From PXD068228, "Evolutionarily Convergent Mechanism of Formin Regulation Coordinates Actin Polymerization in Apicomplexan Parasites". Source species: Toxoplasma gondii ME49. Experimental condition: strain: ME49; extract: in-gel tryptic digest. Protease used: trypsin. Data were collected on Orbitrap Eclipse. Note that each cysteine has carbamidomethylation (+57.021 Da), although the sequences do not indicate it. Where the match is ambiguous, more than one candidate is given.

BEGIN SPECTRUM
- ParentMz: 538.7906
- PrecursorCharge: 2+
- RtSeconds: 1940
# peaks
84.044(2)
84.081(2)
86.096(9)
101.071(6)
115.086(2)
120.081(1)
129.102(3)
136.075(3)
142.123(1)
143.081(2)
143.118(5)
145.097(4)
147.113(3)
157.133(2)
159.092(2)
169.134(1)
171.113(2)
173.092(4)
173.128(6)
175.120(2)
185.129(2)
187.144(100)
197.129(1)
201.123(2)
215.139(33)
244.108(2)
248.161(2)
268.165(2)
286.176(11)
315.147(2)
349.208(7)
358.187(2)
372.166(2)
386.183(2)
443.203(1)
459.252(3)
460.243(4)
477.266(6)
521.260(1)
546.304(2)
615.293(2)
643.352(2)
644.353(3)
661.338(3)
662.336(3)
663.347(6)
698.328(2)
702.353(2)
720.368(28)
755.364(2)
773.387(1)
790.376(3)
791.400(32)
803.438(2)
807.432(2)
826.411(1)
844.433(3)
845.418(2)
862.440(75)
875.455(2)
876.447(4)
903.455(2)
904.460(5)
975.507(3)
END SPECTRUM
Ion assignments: 147.113 [y1]; 248.161 [y2]; 349.208 [y3]; 477.266 [y4]; 663.347 [y5]; 720.368 [y6]; 791.400 [y7]; 862.440 [y8]; 215.139 [b2]; 286.176 [b3]; 129.102 [y1-18]; 459.252 [y4-18]; 460.243 [y4-17]; 702.353 [y6-18]; 844.433 [y8-18]; 845.418 [y8-17]; 197.129 [b2-18]; 268.165 [b3-18]; 187.144 [a2]; 115.086 [internal AA-28]; 143.081 [internal AA]; 157.133 [internal LA-28]; 185.129 [internal LA]; 244.108 [internal GW]; 315.147 [internal WQ]; 372.166 [internal GWQ]; 386.183 [internal AAGW]; 443.203 [internal AGWQ]; 84.044 [imm Q-17]; 84.081 [imm K-17]; 86.096 [imm L/I]; 101.071 [imm Q]; 159.092 [imm W]
Assignment: TLAAGWQTTK [0.99]
Theoretical neutral mass: 1075.5662 Da | Precursor error: +0.4 ppm | Intensity explained: 82% | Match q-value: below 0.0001 | Organism: Toxoplasma gondii | Precursor neutral mass: 1075.567 Da | Order taken from the database: T1-L2